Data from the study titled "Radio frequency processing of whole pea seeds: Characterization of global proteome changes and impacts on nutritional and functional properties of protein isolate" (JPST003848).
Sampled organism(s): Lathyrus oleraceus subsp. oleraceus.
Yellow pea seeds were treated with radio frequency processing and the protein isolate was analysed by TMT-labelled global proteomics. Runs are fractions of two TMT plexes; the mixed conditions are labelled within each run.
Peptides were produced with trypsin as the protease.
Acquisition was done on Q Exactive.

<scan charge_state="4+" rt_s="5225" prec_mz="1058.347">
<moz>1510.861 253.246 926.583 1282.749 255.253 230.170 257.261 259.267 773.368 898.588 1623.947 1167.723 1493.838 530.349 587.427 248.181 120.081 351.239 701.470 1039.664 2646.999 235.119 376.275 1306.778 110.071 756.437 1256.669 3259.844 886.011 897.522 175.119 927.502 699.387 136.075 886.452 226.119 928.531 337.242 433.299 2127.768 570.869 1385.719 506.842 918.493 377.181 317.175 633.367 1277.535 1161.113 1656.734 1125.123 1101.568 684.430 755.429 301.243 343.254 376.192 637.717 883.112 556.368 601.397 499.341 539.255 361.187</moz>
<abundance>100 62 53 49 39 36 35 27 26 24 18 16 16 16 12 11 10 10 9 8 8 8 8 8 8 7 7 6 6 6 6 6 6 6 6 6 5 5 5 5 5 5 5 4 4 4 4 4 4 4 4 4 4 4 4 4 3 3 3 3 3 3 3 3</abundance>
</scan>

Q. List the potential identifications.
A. [TMT6plex]-K[TMT6plex]NPQLQDLDIFVNYVEIK[TMT6plex]EGSLLLPHYNSR [99%]

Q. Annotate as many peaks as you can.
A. 1510.861 is b9, 926.583 is b4, 1282.749 is b7, 230.170 is whole tag, 773.368 is y6, 898.588 is a4, 1623.947 is b10, 1167.723 is b6, 1493.838 is b9-NH3, 587.427 is b1, 120.081 is Imm-F, 351.239 is b2^2+, 701.470 is b2, 1039.664 is b5, 235.119 is int PH, 110.071 is Imm-H, 1256.669 is y11, 886.011 is b11^2+, 175.119 is y1, 136.075 is Imm-Y, 886.452 is y7, 226.119 is int PQ, 928.531 is y14^2+, 1385.719 is y12, 377.181 is int VNY, 633.367 is b7-NH3^2+, 376.192 is y3, 539.255 is y4, 361.187 is int FVN

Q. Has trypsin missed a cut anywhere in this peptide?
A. Missed cleavages: 2; C-terminal to K1 and K18.

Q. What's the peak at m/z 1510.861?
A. The peak at m/z 1510.861 comes from b9, that is, the first 9 residues (KNPQLQDLD), charge 1+.

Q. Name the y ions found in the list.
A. y1, y3, y4, y6, y7, y11, y12 and y14.

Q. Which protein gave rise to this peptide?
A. Cupin type-1 domain-containing protein (KIW84_050650, A0A9D5AEW2, Pisum sativum), residues 277 to 306; it is shared, with other genes numbering 3.